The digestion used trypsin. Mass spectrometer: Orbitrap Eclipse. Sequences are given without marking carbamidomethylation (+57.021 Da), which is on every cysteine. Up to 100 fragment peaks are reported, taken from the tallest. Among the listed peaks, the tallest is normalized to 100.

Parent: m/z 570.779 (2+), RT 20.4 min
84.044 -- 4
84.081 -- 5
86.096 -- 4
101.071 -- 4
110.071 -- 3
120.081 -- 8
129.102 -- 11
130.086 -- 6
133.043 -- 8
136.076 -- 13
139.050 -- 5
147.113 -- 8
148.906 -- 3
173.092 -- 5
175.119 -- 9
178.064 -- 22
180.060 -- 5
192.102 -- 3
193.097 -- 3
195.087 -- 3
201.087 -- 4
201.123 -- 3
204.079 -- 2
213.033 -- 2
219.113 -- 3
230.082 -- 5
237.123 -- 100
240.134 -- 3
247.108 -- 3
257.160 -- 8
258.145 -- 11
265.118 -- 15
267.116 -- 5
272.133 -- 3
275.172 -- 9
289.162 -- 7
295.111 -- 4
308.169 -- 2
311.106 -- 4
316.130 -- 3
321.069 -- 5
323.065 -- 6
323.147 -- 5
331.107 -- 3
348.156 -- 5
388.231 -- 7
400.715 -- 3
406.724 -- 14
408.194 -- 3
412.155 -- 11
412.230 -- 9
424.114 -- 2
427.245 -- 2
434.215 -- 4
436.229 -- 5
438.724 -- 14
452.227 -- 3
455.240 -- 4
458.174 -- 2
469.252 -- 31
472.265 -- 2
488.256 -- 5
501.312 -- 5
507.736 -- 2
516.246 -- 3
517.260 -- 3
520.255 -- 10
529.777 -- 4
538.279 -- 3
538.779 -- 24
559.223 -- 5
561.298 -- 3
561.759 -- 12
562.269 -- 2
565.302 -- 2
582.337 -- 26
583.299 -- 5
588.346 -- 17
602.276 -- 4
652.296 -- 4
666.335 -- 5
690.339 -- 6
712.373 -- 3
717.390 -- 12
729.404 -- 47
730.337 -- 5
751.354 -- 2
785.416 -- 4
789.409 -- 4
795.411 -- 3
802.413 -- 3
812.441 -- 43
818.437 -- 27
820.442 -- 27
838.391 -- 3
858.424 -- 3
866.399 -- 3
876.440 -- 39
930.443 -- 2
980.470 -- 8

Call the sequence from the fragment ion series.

Given a precursor m/z of 570.779 and a charge of 2+, the neutral mass equals 1139.543 Da.

Take water plus a proton (19.018) as the start and read the y series from the C-terminus:
y1 147.113: +128.095 = K
y2 275.172: +128.059 = Q
y3 412.230: +137.058 = H
y4 469.252: +57.022 = G
y5 582.337: +113.085 = L/I
y6 729.404: +147.067 = F
y7 876.440: +147.036 = M(+15.99)
Final y -> MH+: 264.11 = a gap that fits T + Y (order open)

b series read N-terminus first; origin at a proton (1.007):
b2 265.118: +264.111 = a gap that fits T + Y (order open)
b3 412.155: +147.037 = M(+15.99)
b4 559.223: +147.068 = F

What the steps support is <gap 264.111>M[Oxidation]FLGHQK; they leave the rest open. Read L as L or I.

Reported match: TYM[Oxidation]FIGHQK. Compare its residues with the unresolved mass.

264.111 Da is TY, whose residues add up to 264.111.
Peptide mass: 1139.543 Da (calculated).

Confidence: near certain
Identified fragments: a2+ = 237.123, y6+ = 729.404, y7-CH4SO+ = 812.441, y7+ = 876.440, y4+ = 469.252, y5+ = 582.337, precursor-CH4SO++ = 538.779, b2+ = 265.118, y7-CH4SO++ = 406.724, y7++ = 438.724, immonium Y = 136.076, y2-NH3+ = 258.145, b3+ = 412.155, y1-H2O+ = 129.102, y8++ = 520.255, y3+ = 412.230, y2+ = 275.172, y1+ = 147.113, y2-H2O+ = 257.160, immonium F = 120.081, y1-NH3+ = 130.086, M[Oxidation]F-CO internal = 267.116, immonium K-NH3 = 84.081, b4+ = 559.223, b3-CH4SO+ = 348.156, y8-CH4SO++ = 488.256, GHQ internal = 323.147, IGHQ internal = 436.229, YM[Oxidation] internal = 311.106, FIGH internal = 455.240, M[Oxidation]F internal = 295.111, immonium Q = 101.071, immonium Q-NH3 = 84.044, immonium L/I = 86.096, GH internal = 195.087, y4-NH3+ = 452.227, M[Oxidation]FI internal = 408.194, y6-NH3+ = 712.373, immonium H = 110.071, b2-H2O+ = 247.108, b8-CH4SO+ = 930.443, precursor-NH3++ = 562.269, YM[Oxidation]F internal = 458.174
Apparently also in the isolation window: CCTESLVNR [z=2] - y1+ = 175.119, y2+ = 289.162, b2+ = 321.069, y3+ = 388.231, y4+ = 501.312, y5+ = 588.346, y6+ = 717.390, y7+ = 818.437